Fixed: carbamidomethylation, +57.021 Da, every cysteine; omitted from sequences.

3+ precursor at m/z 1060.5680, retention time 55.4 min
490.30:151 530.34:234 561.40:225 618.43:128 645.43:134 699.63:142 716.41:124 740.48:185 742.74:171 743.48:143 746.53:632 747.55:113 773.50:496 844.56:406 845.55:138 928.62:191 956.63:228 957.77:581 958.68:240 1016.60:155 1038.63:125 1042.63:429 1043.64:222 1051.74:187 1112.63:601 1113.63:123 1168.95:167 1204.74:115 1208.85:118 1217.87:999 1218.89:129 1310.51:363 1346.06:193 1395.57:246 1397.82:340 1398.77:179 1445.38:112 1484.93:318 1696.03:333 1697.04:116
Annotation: 1217.87 -> y23 2+ | 746.53 -> b7 | 957.77 -> y9 or y18 2+ | 773.50 -> y7 | 844.56 -> y8 | 1310.51 -> y25 2+ | 1397.82 -> y13 | 1696.03 -> b16 | 1484.93 -> y14 | 1395.57 -> y27 2+ | 530.34 -> y4 | 956.63 -> b9 | 561.40 -> b5 | 1346.06 -> y26 2+ | 928.62 -> a9 | 1398.77 -> y13 isotope | 1168.95 -> b22 2+ or y22 2+ | 490.30 -> b4 | 699.63 -> y13 2+ | 845.55 -> y8 isotope | 645.43 -> y5 | 618.43 -> b6 | 1038.63 -> y10-H2O | 716.41 -> y6 | 1208.85 -> y23-H2O 2+ | 1697.04 -> b16 isotope | 747.55 -> b7 isotope
Proposed peptide: YKVVAGKPLPPDMLADSPEDVLAGADNLRK
Match confidence: probable, 90%
Modified residues: none | Formula: C141H231N37O44S | Calculated monoisotopic mass: 3178.6696 Da | Error: +3.9 ppm | Intensity explained: 73% | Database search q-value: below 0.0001 | Protein: Formate--tetrahydrofolate ligase (fhs, A0A9X5LTF9) | Location: 343-372 | Order not shown by the fragments: Y1-V3, P8-L9, P10-D16, P18-L22, N27-K30

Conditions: Sample organism: Cutibacterium granulosum DSM 20700. Enzyme used for proteolysis: trypsin. Fragmentation: CID; instrument: Orbitrap Fusion Lumos. The fragment scans are low resolution (about ±0.5 m/z).